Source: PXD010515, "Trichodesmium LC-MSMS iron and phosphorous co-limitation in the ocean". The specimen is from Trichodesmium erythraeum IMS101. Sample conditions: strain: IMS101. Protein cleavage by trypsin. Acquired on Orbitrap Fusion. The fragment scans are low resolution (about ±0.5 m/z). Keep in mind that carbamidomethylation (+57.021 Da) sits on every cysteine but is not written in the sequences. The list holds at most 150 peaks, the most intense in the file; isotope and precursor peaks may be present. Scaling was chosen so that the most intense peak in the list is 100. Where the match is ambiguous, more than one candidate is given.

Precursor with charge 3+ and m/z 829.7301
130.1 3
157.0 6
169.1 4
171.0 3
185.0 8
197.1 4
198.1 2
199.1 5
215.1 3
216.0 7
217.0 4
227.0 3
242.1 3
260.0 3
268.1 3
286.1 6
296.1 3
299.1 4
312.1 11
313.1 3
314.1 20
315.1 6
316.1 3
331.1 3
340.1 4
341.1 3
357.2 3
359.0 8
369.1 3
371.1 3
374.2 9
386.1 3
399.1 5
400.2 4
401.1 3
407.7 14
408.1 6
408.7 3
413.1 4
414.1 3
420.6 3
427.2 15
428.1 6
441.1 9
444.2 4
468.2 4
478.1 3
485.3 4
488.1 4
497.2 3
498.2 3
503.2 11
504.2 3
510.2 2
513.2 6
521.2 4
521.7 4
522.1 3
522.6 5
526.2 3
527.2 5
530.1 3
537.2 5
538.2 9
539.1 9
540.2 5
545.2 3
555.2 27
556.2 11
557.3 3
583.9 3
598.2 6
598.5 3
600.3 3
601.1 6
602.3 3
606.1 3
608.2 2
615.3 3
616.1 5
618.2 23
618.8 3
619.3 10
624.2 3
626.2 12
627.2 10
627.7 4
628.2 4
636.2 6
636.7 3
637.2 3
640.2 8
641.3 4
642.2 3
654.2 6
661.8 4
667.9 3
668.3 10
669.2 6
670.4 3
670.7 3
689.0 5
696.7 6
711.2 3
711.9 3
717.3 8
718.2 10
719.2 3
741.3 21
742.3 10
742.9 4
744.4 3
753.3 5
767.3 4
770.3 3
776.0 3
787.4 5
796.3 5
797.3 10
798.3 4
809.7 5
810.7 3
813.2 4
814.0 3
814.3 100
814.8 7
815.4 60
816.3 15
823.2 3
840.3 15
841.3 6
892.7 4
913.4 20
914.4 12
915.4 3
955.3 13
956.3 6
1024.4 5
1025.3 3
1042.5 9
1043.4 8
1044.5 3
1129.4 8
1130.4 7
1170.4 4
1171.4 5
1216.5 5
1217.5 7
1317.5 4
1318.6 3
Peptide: SPEIQADVDSQTSSEVPVDENLK
ID confidence: 99%
Not ruled out: none
PTMs: none | Molecular formula: C103H167N27O44 | Calculated monoisotopic mass: 2486.1660 Da | Precursor mass error: +1.0 ppm | Matched intensity: 44% | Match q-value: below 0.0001 | Protein: Tetratricopeptide TPR_2 (Tery_3314, Q10ZA6) | Species: Trichodesmium erythraeum | Residues whose order the peaks leave open: S1-P2, S10-Q11, L22-K23
Peak labels:
- 260.0: y2
- 374.2: y3
- 503.2: y4
- 618.2: y5
- 717.3: y6
- 814.3: y7
- 407.7: y7++
- 913.4: y8
- 1042.5: y9
- 1129.4: y10
- 1216.5: y11
- 1317.5: y12
- 185.0: b2
- 314.1: b3
- 427.2: b4
- 555.2: b5
- 626.2: b6
- 741.3: b7
- 840.3: b8
- 955.3: b9
- 1170.4: b11
- 797.3: y7-NH3
- 537.2: b5-H2O
- 538.2: b5-NH3
- 157.0: a2
- 286.1: a3
- 504.2: y4 13C
- 556.2: b5 13C
- 742.3: b7 13C
- 798.3: y7-NH3 13C
- 841.3: b8 13C
- 914.4: y8 13C
- 956.3: b9 13C
- 1130.4: y10 13C
- 1318.6: y12 13C